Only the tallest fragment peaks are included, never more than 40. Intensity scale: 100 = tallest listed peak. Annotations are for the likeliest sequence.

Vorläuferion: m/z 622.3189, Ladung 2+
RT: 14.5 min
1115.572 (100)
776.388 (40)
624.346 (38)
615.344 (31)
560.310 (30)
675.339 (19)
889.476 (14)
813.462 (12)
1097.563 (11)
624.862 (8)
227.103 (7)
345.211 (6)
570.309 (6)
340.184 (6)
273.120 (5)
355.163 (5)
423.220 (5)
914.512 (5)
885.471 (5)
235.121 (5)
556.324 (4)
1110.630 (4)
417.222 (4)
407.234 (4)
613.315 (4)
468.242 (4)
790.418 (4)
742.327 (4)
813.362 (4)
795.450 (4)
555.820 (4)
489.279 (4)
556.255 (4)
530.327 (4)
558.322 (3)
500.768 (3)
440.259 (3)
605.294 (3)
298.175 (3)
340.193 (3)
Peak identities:
y4	489.279
y5 +A	560.310
y6 +D	675.339
y7 +T	776.388
y8 +I	889.476
y10 +PE	1115.572
b4	355.163
b5 +I	468.242
y10-18	1097.563
precursor-18^2	613.315
internal PE	227.103
internal PEI	340.184
Likeliest peptide: GAPEITDAADKR 99%
Modifications: none
Error: +2.3 ppm
Matched intensity: 56%
Cleavages seen: 6 of 11
Precursor neutral mass: 1242.623 Da

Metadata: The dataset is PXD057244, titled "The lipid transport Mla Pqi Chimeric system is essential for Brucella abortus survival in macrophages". Derived from Brucella abortus. Experimental condition: material: cell lysate; extract: Strep-tag affinity pull-down of MpcA (MagStrep XT beads). Digestion protease: trypsin. Data were collected on timsTOF Pro.